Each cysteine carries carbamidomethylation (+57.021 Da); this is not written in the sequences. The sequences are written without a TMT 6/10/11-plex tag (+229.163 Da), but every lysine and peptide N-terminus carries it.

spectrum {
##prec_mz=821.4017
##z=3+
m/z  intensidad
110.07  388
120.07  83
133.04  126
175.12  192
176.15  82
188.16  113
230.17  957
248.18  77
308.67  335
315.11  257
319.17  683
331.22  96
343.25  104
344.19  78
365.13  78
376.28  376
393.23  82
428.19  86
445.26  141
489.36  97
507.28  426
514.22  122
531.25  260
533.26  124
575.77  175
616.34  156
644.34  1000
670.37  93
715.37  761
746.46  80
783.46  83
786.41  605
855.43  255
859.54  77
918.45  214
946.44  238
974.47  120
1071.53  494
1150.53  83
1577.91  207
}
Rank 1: YNHAACFGLQPGCLLPDGSR (almost certain, 99%)
PTMs: only the fixed ones | Molecular formula: C104[13C]4H165N30[15N]O31S2 | Precursor mass error: -0.0 ppm | Source protein: Neurolysin, mitochondrial (NLN, Q9BYT8) | Position in protein: 446-465 | Protein's organism: Homo sapiens | Order not fixed by the main ion series: F7-G8, L9-Q10, G12-L15, P16-D17, G18-S19
Marked peaks:
110.07: imm. H
175.12: y1
230.17: intact tag
315.11: PGC internal
319.17: y3
365.13: CFG internal
393.23: b1
428.19: PGCL internal
507.28: b2
514.22: y5-NH3
531.25: y5
575.77: b8++
616.34: a3
644.34: b3
715.37: b4
786.41: b5
918.45: a6
946.44: b6
974.47: y9
1071.53: y10
1150.53: b8

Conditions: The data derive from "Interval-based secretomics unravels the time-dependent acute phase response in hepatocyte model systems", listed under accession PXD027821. Sample species: Homo sapiens. Protease: trypsin. The mass spectrometer was Q Exactive.